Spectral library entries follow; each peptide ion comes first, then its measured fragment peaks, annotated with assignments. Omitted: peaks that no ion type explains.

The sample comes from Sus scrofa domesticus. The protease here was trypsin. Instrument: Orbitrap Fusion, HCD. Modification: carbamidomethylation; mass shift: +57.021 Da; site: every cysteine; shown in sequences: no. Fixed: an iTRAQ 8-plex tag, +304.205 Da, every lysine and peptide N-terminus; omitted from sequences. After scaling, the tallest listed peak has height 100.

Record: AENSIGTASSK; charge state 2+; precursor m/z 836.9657
(305.209, 37) [intact tag]
(348.250, 10) [a1]
(376.245, 100) [b1]
(451.314, 42) [y1]
(477.292, 14) [a2]
(505.289, 44) [b2]
(538.342, 23) [y2]
(591.328, 8) [a3]
(619.330, 43) [b3]
(625.374, 24) [y3]
(678.367, 17) [a4]
(688.348, 25) [b4-H2O]
(696.415, 16) [y4]
(706.363, 66) [b4]
(791.449, 18) [a5]
(797.462, 11) [y5]
(801.436, 17) [b5-H2O]
(819.449, 43) [b5]
(827.955, 11) [precursor-H2O++]
(854.484, 47) [y6]
(876.468, 21) [b6]
(950.520, 4) [y7-NH3]
(959.506, 13) [b7-H2O]
(967.569, 12) [y7]
(977.512, 15) [b7]
(1030.529, 11) [b8-H2O]
(1048.546, 12) [b8]
(1054.600, 9) [y8]
(1117.570, 5) [b9-H2O]
(1135.573, 10) [b9]
(1168.632, 10) [y9]
(1194.613, 4) [a10]
(1222.598, 5) [b10]
(1279.648, 4) [y10-H2O]
(1297.678, 16) [y10]
Probability: 0.99